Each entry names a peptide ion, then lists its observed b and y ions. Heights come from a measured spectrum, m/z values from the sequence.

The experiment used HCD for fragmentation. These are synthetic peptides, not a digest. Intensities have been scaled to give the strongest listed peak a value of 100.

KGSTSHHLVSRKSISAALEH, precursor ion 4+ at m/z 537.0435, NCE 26
156.077(78) [y1]
186.124(1) [b2]
285.119(5) [y2]
299.651(3) [b6(2+)]
368.180(25) [b7(2+)]
398.203(2) [y3]
424.722(18) [b8(2+)]
469.241(3) [y4]
470.940(2) [y13(3+)]
474.257(6) [b9(2+)]
506.955(3) [b14(3+)]
516.627(65) [y14(3+)]
535.966(2) [b15(3+)]
559.645(3) [b16(3+)]
562.313(4) [y15(3+)]
583.324(14) [b17(3+)]
591.324(2) [y16(3+)]
595.823(2) [b11(2+)]
598.294(28) [b6]
599.831(7) [y11(2+)]
621.018(18) [b18(3+)]
625.006(3) [y17(3+)]
627.310(3) [y6]
649.365(40) [y12(2+)]
654.017(11) [y18(3+)]
659.871(2) [b12(2+)]
664.032(35) [b19(3+)]
673.024(100) [y19(3+)]
705.907(45) [y13(2+)]
735.353(3) [b7]
774.436(6) [y14(2+)]
874.482(5) [b17(2+)]
931.024(5) [b18(2+)]

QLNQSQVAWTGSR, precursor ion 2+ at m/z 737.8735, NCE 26
175.119(5) [y1]
242.150(25) [b2]
262.151(5) [y2]
319.172(24) [y3]
339.172(15) [y6(2+)]
356.193(22) [b3]
420.220(52) [y4]
484.251(8) [b4]
560.281(2) [y10(2+)]
571.283(7) [b5]
606.299(63) [y5]
617.302(9) [y11(2+)]
673.844(5) [y12(2+)]
677.337(100) [y6]
699.342(3) [b6]
776.405(53) [y7]
798.410(7) [b7]
869.448(5) [b8]
904.464(41) [y8]
991.496(74) [y9]
1055.527(3) [b9]
1119.554(26) [y10]
1156.575(2) [b10]
1213.596(1) [b11]
1233.597(68) [y11]
1346.681(4) [y12]

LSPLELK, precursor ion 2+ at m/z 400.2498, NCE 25
147.113(2) [y1]
201.123(35) [b2]
260.197(9) [y2]
300.192(100) [y5(2+)]
343.708(4) [y6(2+)]
389.239(6) [y3]
502.324(8) [y4]
540.303(1) [b5]
599.376(97) [y5]
686.408(21) [y6]

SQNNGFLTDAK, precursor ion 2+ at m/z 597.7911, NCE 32
147.113(20) [y1]
216.098(86) [b2]
218.150(51) [y2]
330.141(6) [b3]
333.177(30) [y3]
434.225(56) [y4]
547.309(47) [y5]
694.377(19) [y6]
751.398(57) [y7]
865.441(36) [y8]
979.484(100) [y9]

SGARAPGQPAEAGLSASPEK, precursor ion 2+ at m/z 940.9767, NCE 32
147.113(15) [y1]
276.155(4) [y2]
372.199(10) [b4]
373.208(100) [y3]
443.236(12) [b5]
460.240(31) [y4]
511.754(7) [b11(2+)]
531.277(13) [y5]
547.273(8) [b12(2+)]
575.784(10) [b13(2+)]
618.309(18) [y6]
675.842(6) [b15(2+)]
725.369(42) [b8]
788.415(10) [y8]
859.452(20) [y9]
867.924(6) [b19(2+)]
868.950(5) [y18(2+)]
893.459(15) [b10]
1022.501(25) [b11]
1093.538(10) [b12]
1150.560(10) [b13]
1156.584(29) [y12]
1263.644(21) [b14]
1350.676(14) [b15]
1421.713(20) [b16]
1438.717(15) [y15]
1508.745(70) [b17]
1509.754(42) [y16]
1734.841(5) [b19]

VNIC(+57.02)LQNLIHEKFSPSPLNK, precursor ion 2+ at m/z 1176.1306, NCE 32
214.119(50) [b2]
261.156(29) [y2]
327.203(43) [b3]
471.293(79) [y4]
487.233(36) [b4]
600.317(31) [b5]
655.377(64) [y6]
742.409(62) [y7]
889.478(39) [y8]
955.503(41) [b8]
1013.033(50) [y17(2+)]
1017.573(34) [y9]
1146.615(50) [y10]
1283.674(100) [y11]
1334.688(33) [b11]
1396.758(37) [y12]
1623.885(34) [y14]